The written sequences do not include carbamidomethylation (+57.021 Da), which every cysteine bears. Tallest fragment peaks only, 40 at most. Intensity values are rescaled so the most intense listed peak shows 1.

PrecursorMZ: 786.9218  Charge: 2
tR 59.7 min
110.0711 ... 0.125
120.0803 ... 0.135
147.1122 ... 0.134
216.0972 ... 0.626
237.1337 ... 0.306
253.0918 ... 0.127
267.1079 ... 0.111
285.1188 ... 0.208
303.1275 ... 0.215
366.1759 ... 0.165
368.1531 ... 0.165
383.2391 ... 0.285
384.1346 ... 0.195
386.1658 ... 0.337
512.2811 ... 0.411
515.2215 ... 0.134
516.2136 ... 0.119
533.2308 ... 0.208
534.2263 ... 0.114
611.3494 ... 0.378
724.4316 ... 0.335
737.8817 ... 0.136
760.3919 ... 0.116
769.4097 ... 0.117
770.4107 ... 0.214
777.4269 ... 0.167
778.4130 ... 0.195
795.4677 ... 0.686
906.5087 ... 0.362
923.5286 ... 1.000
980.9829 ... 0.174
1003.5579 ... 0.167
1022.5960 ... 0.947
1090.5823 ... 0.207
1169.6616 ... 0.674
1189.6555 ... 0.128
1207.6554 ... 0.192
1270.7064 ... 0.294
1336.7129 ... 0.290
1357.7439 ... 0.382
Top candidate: TNSTFVQALVEHVK
Match probability: 0.99
Modified residues: none
Molecular formula: C70H113N19O22
Bonds covered: 11 of 13
Organism: Homo sapiens
Order taken from the database: T1-N2, H12-V13
Matched peaks: 110.0711 immonium H | 120.0803 immonium F | 147.1122 y(1) | 216.0972 b(2) | 237.1337 internal HV | 267.1079 internal EH | 285.1188 b(3)-18 | 303.1275 b(3) | 366.1759 internal VEH | 383.2391 y(3) | 386.1658 b(4)-18 | 512.2811 y(4) | 533.2308 b(5)-18 | 611.3494 y(5) | 724.4316 y(6) | 778.4130 precursor-17^2 | 795.4677 y(7) | 906.5087 y(8)-17 | 923.5286 y(8) | 1022.5960 y(9) | 1169.6616 y(10) | 1270.7064 y(11) | 1357.7439 y(12)

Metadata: The sample was obtained from Homo sapiens. Recorded for this sample: material: colon biopsy tissue; clinical group: severe ulcerative colitis; treatment: none (no infliximab history). The digestion used trypsin. Precursors were fragmented using HCD; instrument: Orbitrap Exploris 480.